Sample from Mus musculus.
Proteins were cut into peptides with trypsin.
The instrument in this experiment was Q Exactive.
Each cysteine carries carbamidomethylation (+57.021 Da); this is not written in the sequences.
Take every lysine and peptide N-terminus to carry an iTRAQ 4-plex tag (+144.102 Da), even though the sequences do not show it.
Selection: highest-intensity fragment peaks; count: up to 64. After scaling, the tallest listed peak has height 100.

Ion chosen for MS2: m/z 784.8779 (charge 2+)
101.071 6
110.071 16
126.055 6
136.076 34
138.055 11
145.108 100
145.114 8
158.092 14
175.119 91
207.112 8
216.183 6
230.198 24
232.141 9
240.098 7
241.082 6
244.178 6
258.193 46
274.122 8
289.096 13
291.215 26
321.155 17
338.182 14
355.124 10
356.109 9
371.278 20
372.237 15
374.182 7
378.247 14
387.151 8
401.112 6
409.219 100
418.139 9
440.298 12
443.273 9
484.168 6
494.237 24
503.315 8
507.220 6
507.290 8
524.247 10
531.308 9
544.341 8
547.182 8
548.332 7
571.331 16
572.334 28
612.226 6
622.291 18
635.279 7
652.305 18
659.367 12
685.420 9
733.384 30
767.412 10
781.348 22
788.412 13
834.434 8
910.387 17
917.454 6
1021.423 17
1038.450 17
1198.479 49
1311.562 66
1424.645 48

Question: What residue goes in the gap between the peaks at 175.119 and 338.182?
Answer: A residue mass of 163.063, that of tyrosine (Y), matches the observed gap of 163.063.

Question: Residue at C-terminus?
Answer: Arginine [R].

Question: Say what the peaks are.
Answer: 175.119 -> y1, 338.182 -> y2, 409.219 -> y3, 524.247 -> y4, 652.305 -> y5, 781.348 -> y6, 910.387 -> y7, 1038.450 -> y8, 1198.479 -> y9, 1311.562 -> y10, 258.193 -> b1, 371.278 -> b2, 531.308 -> b3, 659.367 -> b4, 788.412 -> b5, 917.454 -> b6, 158.092 -> y1-NH3, 321.155 -> y2-NH3, 507.220 -> y4-NH3, 635.279 -> y5-NH3, 1021.423 -> y8-NH3, 230.198 -> a1, 503.315 -> a3, 274.122 -> internal-LC, 289.096 -> internal-CQ, 387.151 -> internal-QEE, 418.139 -> internal-CQE, 547.182 -> internal-CQEE, 101.071 -> imm Q, 136.076 -> imm Y, 145.108 -> cleaved tag

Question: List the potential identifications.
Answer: ILCQEEQDAYR 0.99

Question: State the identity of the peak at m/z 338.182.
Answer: m/z: 338.182 | Ion: y2 | Description: the last 2 residues (YR), charge 1+

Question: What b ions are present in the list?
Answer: b1, b2, b3, b4, b5 and b6.

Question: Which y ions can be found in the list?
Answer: y1, y2, y3, y4, y5, y6, y7, y8, y9 and y10.

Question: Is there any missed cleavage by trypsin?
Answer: No site was missed.